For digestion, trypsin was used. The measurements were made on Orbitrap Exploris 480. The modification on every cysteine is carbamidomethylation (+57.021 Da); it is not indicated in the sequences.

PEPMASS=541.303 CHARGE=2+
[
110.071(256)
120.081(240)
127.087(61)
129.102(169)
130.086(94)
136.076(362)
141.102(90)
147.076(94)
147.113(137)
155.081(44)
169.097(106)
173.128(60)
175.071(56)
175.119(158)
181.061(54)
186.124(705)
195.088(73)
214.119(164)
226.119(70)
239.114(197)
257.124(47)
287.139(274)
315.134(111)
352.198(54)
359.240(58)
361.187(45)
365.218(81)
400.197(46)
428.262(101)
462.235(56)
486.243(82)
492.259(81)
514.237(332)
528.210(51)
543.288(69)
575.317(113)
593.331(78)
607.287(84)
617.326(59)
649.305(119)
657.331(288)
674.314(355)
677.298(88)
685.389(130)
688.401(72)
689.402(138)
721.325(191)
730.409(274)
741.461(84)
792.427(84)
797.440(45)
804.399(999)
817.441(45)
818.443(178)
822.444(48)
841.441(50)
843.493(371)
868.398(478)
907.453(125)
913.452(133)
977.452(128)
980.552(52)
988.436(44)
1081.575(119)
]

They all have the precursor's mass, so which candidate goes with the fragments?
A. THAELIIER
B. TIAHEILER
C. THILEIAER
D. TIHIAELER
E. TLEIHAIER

C fits best. Ion types: b and y; matched: 4 for A, 2 for B, 7 for C, 5 for D and 2 for E.

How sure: very strong
Peak annotations: H immonium = 110.071 | y1 = 175.119 | b2 = 239.114 | b3 = 352.198 | y5 = 617.326 | b6-H2O = 689.402 | y6 = 730.409 | y7 = 843.493 | y8 = 980.552